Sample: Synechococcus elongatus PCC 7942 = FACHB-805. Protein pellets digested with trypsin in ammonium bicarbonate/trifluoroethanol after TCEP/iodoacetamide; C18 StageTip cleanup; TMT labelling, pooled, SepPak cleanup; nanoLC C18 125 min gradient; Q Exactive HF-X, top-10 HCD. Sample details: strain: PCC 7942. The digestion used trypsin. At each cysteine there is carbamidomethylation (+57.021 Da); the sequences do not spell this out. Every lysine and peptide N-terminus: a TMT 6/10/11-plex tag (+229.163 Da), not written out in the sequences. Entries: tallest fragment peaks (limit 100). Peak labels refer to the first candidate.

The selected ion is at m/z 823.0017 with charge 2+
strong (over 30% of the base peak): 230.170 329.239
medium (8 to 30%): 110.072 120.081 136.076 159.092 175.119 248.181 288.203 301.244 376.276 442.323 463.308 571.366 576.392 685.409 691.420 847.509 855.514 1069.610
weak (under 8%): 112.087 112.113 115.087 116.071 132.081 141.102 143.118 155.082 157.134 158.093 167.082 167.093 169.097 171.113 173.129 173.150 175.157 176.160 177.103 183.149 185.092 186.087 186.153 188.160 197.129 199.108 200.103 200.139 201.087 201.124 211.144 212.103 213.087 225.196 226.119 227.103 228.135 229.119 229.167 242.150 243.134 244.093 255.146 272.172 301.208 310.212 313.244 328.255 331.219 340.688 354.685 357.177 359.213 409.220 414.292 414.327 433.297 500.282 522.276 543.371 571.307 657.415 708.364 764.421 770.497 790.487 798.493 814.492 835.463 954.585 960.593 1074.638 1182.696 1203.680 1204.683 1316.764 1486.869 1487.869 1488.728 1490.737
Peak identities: whole tag (230.170) | b1 (329.239) | a1 (301.244) | y3 (576.392) | y1 (376.276) | b4 (685.409) | b3 (571.366) | b2 (442.323) | y2 (463.308) | y6 (847.509) | b8 (1069.610) | y4 (691.420) | b6 (855.514) | b5 (798.493) | y8 (1074.638) | y10 (1316.764) | a5 (770.497) | y7 (960.593) | b7 (954.585) | a3 (543.371) | parent-17^2 (814.492) | y5 (790.487) | internal LEN (357.177) | a4 (657.415) | a2 (414.327) | y9 iso1 (1204.683) | y9 (1203.680) | b9 (1182.696)
Best candidate: VLENLGVDLSK, confident, 99%
Formula: C68[13C]8H131N15[15N]2O22 | Calculated monoisotopic mass: 1643.9864 Da | Error: +1.5 ppm | Bond coverage: 10 of 10 | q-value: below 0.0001